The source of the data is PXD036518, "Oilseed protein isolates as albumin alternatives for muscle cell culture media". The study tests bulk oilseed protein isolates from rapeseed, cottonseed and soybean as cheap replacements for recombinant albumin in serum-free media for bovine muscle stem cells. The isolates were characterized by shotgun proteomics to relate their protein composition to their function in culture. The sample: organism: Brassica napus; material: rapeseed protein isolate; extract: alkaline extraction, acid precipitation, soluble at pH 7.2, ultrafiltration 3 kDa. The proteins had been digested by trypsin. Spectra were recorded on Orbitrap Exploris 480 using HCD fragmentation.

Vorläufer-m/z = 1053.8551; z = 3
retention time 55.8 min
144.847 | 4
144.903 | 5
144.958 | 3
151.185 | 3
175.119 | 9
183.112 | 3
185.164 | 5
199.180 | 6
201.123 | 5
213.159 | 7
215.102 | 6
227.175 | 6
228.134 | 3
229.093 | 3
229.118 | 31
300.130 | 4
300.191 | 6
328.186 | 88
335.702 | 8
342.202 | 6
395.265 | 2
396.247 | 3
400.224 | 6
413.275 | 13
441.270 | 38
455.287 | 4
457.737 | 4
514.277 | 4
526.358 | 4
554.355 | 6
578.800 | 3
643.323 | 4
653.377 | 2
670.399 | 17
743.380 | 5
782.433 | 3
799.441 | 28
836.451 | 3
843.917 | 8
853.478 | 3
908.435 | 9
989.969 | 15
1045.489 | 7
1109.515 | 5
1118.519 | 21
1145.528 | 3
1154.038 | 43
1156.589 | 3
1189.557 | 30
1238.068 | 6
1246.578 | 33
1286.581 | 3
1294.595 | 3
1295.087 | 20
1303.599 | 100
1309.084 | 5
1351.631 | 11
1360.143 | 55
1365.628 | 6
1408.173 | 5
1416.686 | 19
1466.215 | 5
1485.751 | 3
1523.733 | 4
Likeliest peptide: IDVLINNAAEQYESNSIEEIDEPRLER
Chance of being right: 0.99
PTMs: none
Chemical formula: C134H215N37O51
Explained intensity: 94%
Cleavages seen: 20 of 26
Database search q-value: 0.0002
Measured neutral mass: 3158.543 Da
Interpreted peaks: y1 (175.119); internal-VL-CO (185.164); internal-LI-CO (199.180); a2 (201.123); internal-VL (213.159); internal-DV (215.102); internal-LI (227.175); internal-IN (228.134); internal-NN (229.093); b2 (229.118); internal-NNA (300.130); a3 (300.191); b3 (328.186); y5++ (335.702); y6++ (400.224); a4 (413.275); b4 (441.270); y7++ (457.737); y8++ (514.277); a5 (526.358); b5 (554.355); y9++ (578.800); y10++ (643.323); y5-NH3 (653.377); y5 (670.399); y12++ (743.380); b7 (782.433); y6 (799.441); b8-NH3 (836.451); y14++ (843.917); b8 (853.478); y15++ (908.435); y16++ (989.969); y17-NH3++ (1045.489); y18-H2O++ (1109.515); y18++ (1118.519); y19-NH3++ (1145.528); y19++ (1154.038); y9 (1156.589); y20++ (1189.557); y21-NH3++ (1238.068); y21++ (1246.578); y22-H2O++ (1294.595); y22-NH3++ (1295.087); y22++ (1303.599); y23-NH3++ (1351.631); y23++ (1360.143); y24-NH3++ (1408.173); y24++ (1416.686); y25++ (1466.215); y12 (1485.751); y26++ (1523.733)